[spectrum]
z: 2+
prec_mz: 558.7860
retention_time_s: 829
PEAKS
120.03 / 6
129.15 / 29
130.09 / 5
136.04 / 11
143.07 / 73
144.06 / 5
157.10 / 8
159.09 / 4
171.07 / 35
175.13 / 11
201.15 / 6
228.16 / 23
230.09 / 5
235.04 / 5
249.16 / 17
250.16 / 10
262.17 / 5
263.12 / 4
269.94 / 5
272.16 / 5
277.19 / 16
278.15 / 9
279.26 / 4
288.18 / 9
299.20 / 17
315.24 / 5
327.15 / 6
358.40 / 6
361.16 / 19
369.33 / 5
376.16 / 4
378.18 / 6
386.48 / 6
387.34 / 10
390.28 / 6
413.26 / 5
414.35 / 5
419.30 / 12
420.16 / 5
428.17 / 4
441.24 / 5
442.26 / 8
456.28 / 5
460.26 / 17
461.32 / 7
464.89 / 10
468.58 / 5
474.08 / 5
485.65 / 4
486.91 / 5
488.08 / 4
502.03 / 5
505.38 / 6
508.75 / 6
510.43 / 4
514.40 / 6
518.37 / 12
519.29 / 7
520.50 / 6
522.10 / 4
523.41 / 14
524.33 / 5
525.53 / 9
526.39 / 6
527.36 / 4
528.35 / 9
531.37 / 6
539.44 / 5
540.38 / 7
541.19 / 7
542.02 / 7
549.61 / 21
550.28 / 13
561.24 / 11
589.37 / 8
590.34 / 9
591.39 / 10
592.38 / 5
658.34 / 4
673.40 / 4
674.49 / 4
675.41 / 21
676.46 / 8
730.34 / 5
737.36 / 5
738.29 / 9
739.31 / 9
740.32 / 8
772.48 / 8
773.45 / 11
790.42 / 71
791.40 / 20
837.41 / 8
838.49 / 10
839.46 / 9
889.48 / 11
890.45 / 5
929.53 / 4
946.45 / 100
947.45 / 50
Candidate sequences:
1) AVGVDNTVGER | almost certain
Mods: none; Molecular formula: C45H77N15O18; Error: +0.3 ppm
Marked peaks: {"143.07": "a2", "157.10": "y1-H2O", "171.07": "b2", "175.13": "y1", "228.16": "b3", "299.20": "a4", "327.15": "b4", "361.16": "y3", "442.26": "b5", "460.26": "y4", "461.32": "y4 13C", "523.41": "y10++", "561.24": "y5", "658.34": "y6-NH3", "675.41": "y6", "676.46": "y6 13C", "790.42": "y7", "791.40": "y7 13C", "889.48": "y8", "890.45": "y8 13C", "929.53": "y9-NH3", "946.45": "y9", "947.45": "y9 13C"}

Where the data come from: Recorded for this sample: organism: Ruminiclostridium cellulolyticum + Desulfovibrio vulgaris + Methanospirillum hungatei + Methanosaeta concilii; strain: H10 + Hildenborough + JF-1 + GP6; material: cells (quad-culture cell pellet); medium: modified VM medium with 10 g/L cellulose. The peptides result from digestion with trypsin. MS2 spectra: HCD, acquired on LTQ Orbitrap Elite. Fragments were measured at unit resolution, so match them within 0.5 m/z.